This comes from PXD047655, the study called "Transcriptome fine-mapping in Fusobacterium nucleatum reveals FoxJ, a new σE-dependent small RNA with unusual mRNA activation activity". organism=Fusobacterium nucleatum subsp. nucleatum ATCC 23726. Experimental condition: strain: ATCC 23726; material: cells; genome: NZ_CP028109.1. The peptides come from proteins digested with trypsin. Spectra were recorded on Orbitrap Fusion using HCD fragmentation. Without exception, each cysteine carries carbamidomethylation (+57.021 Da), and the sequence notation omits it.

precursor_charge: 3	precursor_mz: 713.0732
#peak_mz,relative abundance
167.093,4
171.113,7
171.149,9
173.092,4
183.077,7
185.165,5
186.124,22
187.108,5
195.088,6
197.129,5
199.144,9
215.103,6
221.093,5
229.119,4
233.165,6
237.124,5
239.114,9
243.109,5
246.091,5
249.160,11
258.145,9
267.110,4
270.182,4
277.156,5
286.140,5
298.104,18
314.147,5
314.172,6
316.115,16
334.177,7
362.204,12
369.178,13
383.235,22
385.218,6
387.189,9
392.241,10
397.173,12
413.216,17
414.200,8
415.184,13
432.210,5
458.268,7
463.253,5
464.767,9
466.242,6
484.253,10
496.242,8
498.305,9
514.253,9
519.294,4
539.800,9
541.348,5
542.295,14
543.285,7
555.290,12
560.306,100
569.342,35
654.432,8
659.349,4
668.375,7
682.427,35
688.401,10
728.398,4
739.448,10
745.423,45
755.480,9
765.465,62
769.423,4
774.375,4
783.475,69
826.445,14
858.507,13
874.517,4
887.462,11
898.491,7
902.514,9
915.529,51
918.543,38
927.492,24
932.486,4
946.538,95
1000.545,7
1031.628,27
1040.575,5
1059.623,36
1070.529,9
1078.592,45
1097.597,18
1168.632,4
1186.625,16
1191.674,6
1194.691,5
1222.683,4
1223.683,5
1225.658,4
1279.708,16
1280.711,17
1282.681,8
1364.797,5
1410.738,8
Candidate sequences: {"RVEIALTYIYGIGKPTSQK": 0.99}
Modifications: none
Precursor error: +1.6 ppm
Cleavages seen: 14 of 18
Species: Fusobacterium nucleatum
Neutral mass: 2136.198 Da
Explained peaks: int(GI) at 171.113 | y3-NH3++ at 173.092 | int(GK) at 186.124 | int(YG) at 221.093 | int(VE) at 229.119 | int(YI-CO) at 249.160 | y2-NH3 at 258.145 | int(YI) at 277.156 | int(PTS) at 286.140 | int(EIA) at 314.172 | int(IYG) at 334.177 | y3 at 362.204 | b7-H2O++ at 383.235 | b3 at 385.218 | b7++ at 392.241 | int(PTSQ) at 414.200 | y9++ at 458.268 | y4 at 463.253 | b8-H2O++ at 464.767 | b4 at 498.305 | y10++ at 539.800 | a5 at 541.348 | y5-H2O at 542.295 | y5-NH3 at 543.285 | y5 at 560.306 | b5 at 569.342 | a6 at 654.432 | b6 at 682.427 | y6 at 688.401 | y13++ at 728.398 | y7 at 745.423 | a7 at 755.480 | b7-H2O at 765.465 | b7 at 783.475 | y8 at 858.507 | y9 at 915.529 | a8 at 918.543 | b8 at 946.538 | a9 at 1031.628 | b9 at 1059.623 | y10 at 1078.592 | y11 at 1191.674 | a10 at 1194.691 | b10 at 1222.683 | b10 M+1 at 1223.683 | b11 at 1279.708 | b11 M+1 at 1280.711